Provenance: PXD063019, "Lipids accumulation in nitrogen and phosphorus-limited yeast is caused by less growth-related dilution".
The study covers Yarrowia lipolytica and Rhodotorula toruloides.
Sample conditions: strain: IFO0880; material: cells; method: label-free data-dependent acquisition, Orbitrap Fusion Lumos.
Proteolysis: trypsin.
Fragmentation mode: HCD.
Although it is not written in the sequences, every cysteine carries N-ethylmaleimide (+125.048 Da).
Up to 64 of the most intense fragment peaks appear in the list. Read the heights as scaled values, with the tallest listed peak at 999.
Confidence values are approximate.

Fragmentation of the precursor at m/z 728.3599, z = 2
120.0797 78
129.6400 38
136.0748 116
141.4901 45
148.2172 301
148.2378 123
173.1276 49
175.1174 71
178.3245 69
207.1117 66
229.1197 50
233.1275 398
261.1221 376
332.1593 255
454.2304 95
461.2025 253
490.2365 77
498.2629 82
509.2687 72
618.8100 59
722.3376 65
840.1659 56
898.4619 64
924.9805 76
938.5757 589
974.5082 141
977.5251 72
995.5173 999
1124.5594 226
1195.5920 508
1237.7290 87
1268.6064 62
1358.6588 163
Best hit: PYAEPEFLTNFK
Reliability: 0.99
Competing matches: n/a
Mods: none; Molecular formula: C70H98N14O20; Calculated monoisotopic mass: 1454.7082 Da; Mass error: -2.0 ppm; Matched intensity: 62%; Cleavages seen: 6 of 11; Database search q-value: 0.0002; Neutral mass: 1454.705 Da; Specificity: one end was not made by the enzyme; Residues the ladder does not order: E6-L8, T9-K12
What each peak is: 509.27 y4, 898.46 y7, 995.52 y8, 498.26 y8++, 1124.56 y9, 1195.59 y10, 1358.66 y11, 261.12 b2, 332.16 b3, 461.20 b4, 233.13 a2, 120.08 F immonium, 136.07 Y immonium